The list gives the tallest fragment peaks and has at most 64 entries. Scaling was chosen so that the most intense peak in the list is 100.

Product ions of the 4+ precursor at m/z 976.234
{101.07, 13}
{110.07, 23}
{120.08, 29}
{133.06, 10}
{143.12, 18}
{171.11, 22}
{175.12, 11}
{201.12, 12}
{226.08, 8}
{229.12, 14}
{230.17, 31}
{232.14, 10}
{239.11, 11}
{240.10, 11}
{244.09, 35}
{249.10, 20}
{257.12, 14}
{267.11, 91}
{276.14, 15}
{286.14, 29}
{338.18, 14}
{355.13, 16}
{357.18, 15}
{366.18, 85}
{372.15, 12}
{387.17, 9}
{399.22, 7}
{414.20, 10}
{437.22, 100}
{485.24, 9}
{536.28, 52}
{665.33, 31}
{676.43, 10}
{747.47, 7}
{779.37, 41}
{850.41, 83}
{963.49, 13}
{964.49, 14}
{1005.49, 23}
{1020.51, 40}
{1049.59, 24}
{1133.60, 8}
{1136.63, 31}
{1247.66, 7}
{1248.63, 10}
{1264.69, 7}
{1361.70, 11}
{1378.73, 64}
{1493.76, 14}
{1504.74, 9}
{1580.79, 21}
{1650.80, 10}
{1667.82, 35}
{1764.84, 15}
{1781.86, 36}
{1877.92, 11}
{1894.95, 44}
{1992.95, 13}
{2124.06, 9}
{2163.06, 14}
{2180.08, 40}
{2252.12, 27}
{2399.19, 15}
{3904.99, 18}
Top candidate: (+42.01)-SHVAVENALGLDQQFAGLDLNSSDNQSGGSTASK(+229.16)GR (confidence 0.99)
Modifications: acetylation on the N-terminus and a TMT 6/10/11-plex tag on K34 | Calculated mass: 3900.9041 Da | Matched intensity: 92% | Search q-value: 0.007 | Protein's organism: Homo sapiens | Precursor neutral mass: 3900.907 Da
Matched peaks:
b4	437.22
b2	267.11
b3	366.18
b8	850.41
y12	1378.73
b5	536.28
y17	1894.95
b7	779.37
b10	1020.51
y20	2180.08
y16	1781.86
y15	1667.82
int EN	244.09
whole tag	230.17
y10	1136.63
b6	665.33
imm. F	120.08
int GLD	286.14
y9	1049.59
imm. H	110.07
y18++	1005.49
int VA	171.11
y14	1580.79
b2-H2O	249.10
int VA-CO	143.12
int LDQ	357.18
y16-NH3	1764.84
int QF	276.14
b9 iso1	964.49
y13	1493.76
int VE	229.12
a3	338.18
int QQ	257.12
y20-NH3	2163.06
imm. Q	101.07
b9	963.49
y18-NH3	1992.95
int DQQ	372.15
int VE-CO	201.12
a2	239.11
y1	175.12
y12-NH3	1361.70
y17-NH3	1877.92
y4	676.43
b12	1248.63
int AVEN	414.20
y15-NH3	1650.80
y2	232.14
b14	1504.74
int LDQQ	485.24
int EN-H2O	226.08
b11	1133.60
int VAVE	399.22
y11	1264.69
y5	747.47
y11-NH3	1247.66

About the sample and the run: Source species: Homo sapiens. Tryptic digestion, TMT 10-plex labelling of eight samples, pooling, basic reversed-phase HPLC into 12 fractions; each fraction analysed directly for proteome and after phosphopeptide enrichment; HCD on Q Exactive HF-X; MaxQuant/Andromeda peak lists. Recorded for this sample: strain: iPSC line with NKX2-1 GFP and SFTPC tdTomato reporters; material: iPSC-derived alveolar epithelial type 2 cells; genotype: doxycycline-inducible KRAS G12D in AAVS1; extract: whole proteome; tmt mix: doxycycline vs vehicle. Peptides were generated by digestion with trypsin. Instrument for these spectra: Q Exactive HF-X. Fragment peaks have been charge-reduced to 1+ wherever their charge could be determined.